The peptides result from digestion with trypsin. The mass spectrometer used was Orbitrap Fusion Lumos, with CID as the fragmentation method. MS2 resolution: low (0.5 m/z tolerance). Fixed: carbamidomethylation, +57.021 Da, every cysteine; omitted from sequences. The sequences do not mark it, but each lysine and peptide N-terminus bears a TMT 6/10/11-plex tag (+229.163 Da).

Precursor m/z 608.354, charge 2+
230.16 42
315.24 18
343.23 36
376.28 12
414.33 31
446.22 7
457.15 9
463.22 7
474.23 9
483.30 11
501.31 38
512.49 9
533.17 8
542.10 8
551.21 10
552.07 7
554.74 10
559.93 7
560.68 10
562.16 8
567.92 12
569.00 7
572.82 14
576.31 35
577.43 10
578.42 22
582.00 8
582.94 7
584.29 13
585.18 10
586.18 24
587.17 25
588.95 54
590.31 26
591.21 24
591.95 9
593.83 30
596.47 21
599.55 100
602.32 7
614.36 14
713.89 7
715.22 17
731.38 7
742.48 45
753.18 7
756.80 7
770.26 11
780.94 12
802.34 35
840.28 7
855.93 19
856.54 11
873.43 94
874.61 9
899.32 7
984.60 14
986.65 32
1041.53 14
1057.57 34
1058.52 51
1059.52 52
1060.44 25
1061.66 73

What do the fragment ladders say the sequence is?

Precursor neutral mass is 1214.693 Da (m/z 608.354, charge state 2+).

Beginning at water plus a proton (19.018), read the y ions from the C-terminus:
y(n) 474.23: +455.21 = a stretch of undetermined residues
y(n) 602.32: +128.09 = Q
y(n) 802.34: +200.02 = a gap that may be A + E, or L/I + S, or T + V (this step gives no order)
y(n) 873.43: +71.09 = A
End of the y ladder to MH+: 342.27 = L/I with the terminal +229.16

Stepping through the b ions from the N-terminus, beginning from a proton (1.007):
b1 343.23: +342.22 = L/I with the terminal +229.16
b2 414.33: +71.10 = A
b3 501.31: +86.98 = S
b4 614.36: +113.05 = L/I
b5 742.48: +128.12 = Q
b6 856.54: +114.06 = N
b7 984.60: +128.06 = Q
b8 1041.53: +56.93 = G
From the last b ion up to MH+ less water: 156.16 = R

We match the spectrum to LASIQNQGR, calculated mass 1214.693 Da. The steps do not tell L from I, so the letters chosen there are not shown by the ladders.

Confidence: 0.99
Assigned peaks: {"599.55": "parent-H2O^2+", "873.43": "y8", "742.48": "b5", "501.31": "b3", "343.23": "b1", "802.34": "y7", "414.33": "b2", "596.47": "b4-H2O", "315.24": "a1", "614.36": "b4", "1041.53": "b8", "984.60": "b7", "584.29": "y5-H2O", "856.54": "b6", "483.30": "b3-H2O", "457.15": "y4-NH3", "874.61": "y8 iso1", "474.23": "y4", "602.32": "y5"}